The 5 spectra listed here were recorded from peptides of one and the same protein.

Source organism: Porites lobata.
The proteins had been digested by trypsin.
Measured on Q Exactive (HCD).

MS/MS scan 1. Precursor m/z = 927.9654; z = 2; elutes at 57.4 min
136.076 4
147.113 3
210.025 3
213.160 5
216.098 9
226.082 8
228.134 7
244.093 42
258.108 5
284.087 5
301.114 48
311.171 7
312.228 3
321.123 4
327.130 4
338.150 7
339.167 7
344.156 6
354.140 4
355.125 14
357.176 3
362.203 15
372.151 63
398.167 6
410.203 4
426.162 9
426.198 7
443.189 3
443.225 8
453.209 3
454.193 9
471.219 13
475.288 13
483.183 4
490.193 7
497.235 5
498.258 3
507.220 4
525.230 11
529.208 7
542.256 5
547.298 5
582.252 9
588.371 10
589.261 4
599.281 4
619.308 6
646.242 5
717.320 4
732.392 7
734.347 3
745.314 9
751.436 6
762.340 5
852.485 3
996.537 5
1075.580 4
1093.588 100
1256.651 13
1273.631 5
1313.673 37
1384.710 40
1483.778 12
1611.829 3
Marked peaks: 147.113 y1 +K, 362.203 y3 +SQ, 475.288 y4 +L, 588.371 y5 +L, 751.436 y6 +Y, 852.485 y7 +T, 996.537 y9 +GS, 1093.588 y10 +P, 547.298 y10^2, 1256.651 y11 +Y, 1313.673 y12 +G, 1384.710 y13 +A, 1483.778 y14 +V, 1611.829 y16 +GA, 244.093 b2 +NE, 301.114 b3 +G, 372.151 b4 +A, 471.219 b5 +V, 542.256 b6 +A, 599.281 b7 +G, 762.340 b8 +Y, 1075.580 y10-H2O, 226.082 b2-H2O, 284.087 b3-NH3, 354.140 b4-H2O, 355.125 b4-NH3, 453.209 b5-H2O, 454.193 b5-NH3, 525.230 b6-NH3, 582.252 b7-NH3, 745.314 b8-NH3, 216.098 a2, 344.156 a4, 443.225 a5, 734.347 a8, 228.134 internal GAV, 258.108 internal EGA, 357.176 internal EGAV, 619.308 internal PGSTYL, 136.076 imm. Y
Proposed peptide: NEGAVAGYPGSTYLLSQK - near certain

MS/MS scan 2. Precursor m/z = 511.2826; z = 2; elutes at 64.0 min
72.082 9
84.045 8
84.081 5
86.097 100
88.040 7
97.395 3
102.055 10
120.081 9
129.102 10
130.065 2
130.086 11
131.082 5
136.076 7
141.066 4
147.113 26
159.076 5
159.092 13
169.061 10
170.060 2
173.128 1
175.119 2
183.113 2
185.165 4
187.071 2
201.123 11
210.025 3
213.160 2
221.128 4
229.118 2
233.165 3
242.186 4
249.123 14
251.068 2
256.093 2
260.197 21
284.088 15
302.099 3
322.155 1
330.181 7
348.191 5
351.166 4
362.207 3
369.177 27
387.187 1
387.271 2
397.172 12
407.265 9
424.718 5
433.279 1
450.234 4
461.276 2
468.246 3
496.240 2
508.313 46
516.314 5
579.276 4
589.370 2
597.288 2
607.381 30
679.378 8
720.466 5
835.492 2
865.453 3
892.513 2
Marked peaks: 147.113 y1 +K, 260.197 y2 +L, 407.265 y3 +F, 508.313 y4 +T, 607.381 y5 +V, 720.466 y6 +L, 835.492 y7 +D, 892.513 y8 +G, 187.071 b2 +EG, 302.099 b3 +D, 129.102 y1-H2O, 130.086 y1-NH3, 242.186 y2-H2O, 589.370 y5-H2O, 169.061 b2-H2O, 284.088 b3-H2O, 397.172 b4-H2O, 496.240 b5-H2O, 597.288 b6-H2O, 102.055 a1, 159.076 a2, 173.128 internal VT-CO, 183.113 internal VT-H2O, 185.165 internal LV-CO, 201.123 internal VT, 213.160 internal LV, 221.128 internal TF-CO, 229.118 internal DL, 249.123 internal TF, 330.181 internal VTF-H2O, 348.191 internal VTF, 362.207 internal TFL, 461.276 internal LVTF, 72.082 imm. V, 84.045 imm. E-H2O, 84.081 imm. K-NH3, 86.097 imm. L/I, 88.040 imm. D, 120.081 imm. F
Proposed peptide: EGDLVTFLK - near certain

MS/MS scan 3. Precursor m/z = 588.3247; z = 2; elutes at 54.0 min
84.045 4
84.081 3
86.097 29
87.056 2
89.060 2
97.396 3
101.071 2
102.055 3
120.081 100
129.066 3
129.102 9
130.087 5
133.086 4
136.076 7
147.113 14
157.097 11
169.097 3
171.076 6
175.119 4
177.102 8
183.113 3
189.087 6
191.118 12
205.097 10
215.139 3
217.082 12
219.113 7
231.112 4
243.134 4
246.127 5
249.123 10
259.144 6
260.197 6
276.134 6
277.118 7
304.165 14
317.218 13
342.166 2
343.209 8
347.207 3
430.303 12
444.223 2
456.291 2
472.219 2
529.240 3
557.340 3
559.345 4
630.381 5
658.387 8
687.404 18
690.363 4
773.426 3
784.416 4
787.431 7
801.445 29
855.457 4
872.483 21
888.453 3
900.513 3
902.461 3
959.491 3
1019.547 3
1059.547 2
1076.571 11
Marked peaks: 147.113 y1 +K, 260.197 y2 +L, 317.218 y3 +G, 430.303 y4 +I, 559.345 y5 +E, 630.381 y6 +A, 687.404 y7 +G, 801.445 y8 +N, 872.483 y9 +A, 1019.547 y10 +F, 1076.571 y11 +G, 157.097 b2 +VG, 304.165 b3 +F, 130.087 y1-NH3, 784.416 y8-NH3, 855.457 y9-NH3, 1059.547 y11-NH3, 472.219 b5-NH3, 529.240 b6-NH3, 129.102 a2, 101.071 internal GA-CO, 129.066 internal GA, 177.102 internal GF-CO, 191.118 internal FA-CO, 205.097 internal GF, 215.139 internal EI-CO, 219.113 internal FA, 243.134 internal EI, 276.134 internal GFA, 84.045 imm. E-H2O, 84.081 imm. K-NH3, 86.097 imm. L/I, 87.056 imm. N, 102.055 imm. E, 120.081 imm. F
Proposed peptide: VGFANGAEIGLK - near certain
Likely also present: EFLETTLPAR (2+), giving 175.119 y1, 277.118 b2, 343.209 y3, 456.291 y4, 557.340 y5, 658.387 y6, 787.431 y7, 900.513 y8

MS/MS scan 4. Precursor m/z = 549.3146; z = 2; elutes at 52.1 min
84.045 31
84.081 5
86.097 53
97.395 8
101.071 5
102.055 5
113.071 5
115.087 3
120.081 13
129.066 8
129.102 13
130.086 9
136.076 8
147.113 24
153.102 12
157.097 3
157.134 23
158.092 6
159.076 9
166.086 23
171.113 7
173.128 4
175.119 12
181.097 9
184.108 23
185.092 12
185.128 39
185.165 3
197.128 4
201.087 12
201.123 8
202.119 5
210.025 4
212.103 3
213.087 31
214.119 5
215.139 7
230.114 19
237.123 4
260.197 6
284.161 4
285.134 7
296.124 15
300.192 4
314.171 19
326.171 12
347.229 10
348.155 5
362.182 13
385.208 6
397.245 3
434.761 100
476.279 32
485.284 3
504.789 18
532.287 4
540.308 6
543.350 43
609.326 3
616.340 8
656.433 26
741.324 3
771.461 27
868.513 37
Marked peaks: 147.113 y1 +K, 260.197 y2 +L, 347.229 y3 +S, 543.350 y5 +PV, 656.433 y6 +L, 771.461 y7 +D, 868.513 y8 +P, 434.761 y8^2, 485.284 y9^2 +T, 129.066 b2 +AG, 230.114 b3 +T, 129.102 y1-H2O, 130.086 y1-NH3, 476.279 y9-H2O^2, 504.789 y10-H2O^2, 212.103 b3-H2O, 101.071 a2, 202.119 a3, 540.308 prec-H2O^2, 159.076 internal GT, 173.128 internal SL-CO, 185.092 internal PD-CO, 197.128 internal PV, 201.123 internal SL, 213.087 internal PD, 284.161 internal PVS, 300.192 internal VSL, 326.171 internal PDL, 397.245 internal LPVS, 609.326 internal PDLPVS, 84.081 imm. K-NH3, 86.097 imm. L/I
Proposed peptide: AGTPDLPVSLK - near certain

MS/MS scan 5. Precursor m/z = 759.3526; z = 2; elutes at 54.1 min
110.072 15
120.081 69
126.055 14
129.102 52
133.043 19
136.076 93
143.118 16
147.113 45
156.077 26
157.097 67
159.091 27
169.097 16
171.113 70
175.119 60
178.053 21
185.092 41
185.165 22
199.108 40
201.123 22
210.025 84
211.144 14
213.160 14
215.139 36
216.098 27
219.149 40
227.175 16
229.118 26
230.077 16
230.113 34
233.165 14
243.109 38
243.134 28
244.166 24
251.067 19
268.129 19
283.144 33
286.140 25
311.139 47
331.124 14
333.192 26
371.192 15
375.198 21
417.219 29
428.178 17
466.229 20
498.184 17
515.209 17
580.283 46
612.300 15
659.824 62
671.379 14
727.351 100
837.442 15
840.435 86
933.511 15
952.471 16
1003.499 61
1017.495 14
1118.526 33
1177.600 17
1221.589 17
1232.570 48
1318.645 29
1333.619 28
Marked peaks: 175.119 y1 +R, 417.219 y3 +NQ, 580.283 y4 +Y, 727.351 y5 +F, 840.435 y6 +L, 1003.499 y7 +Y, 1118.526 y8 +D, 1232.570 y9 +N, 1333.619 y10 +T, 185.092 b2 +SP, 286.140 b3 +T, 515.209 b5 +ND, 268.129 b3-H2O, 498.184 b5-NH3, 157.097 a2, 171.113 internal PT-CO, 199.108 internal PT, 216.098 internal TN, 230.077 internal ND, 243.109 internal NQ, 283.144 internal FY-CO, 311.139 internal FY, 331.124 internal TND, 428.178 internal PTND, 120.081 imm. F, 136.076 imm. Y
Proposed peptide: SPTNDYLFYNQR - near certain

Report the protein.
Uncharacterized protein (PLOB_00034785, A0ABN8P1V8).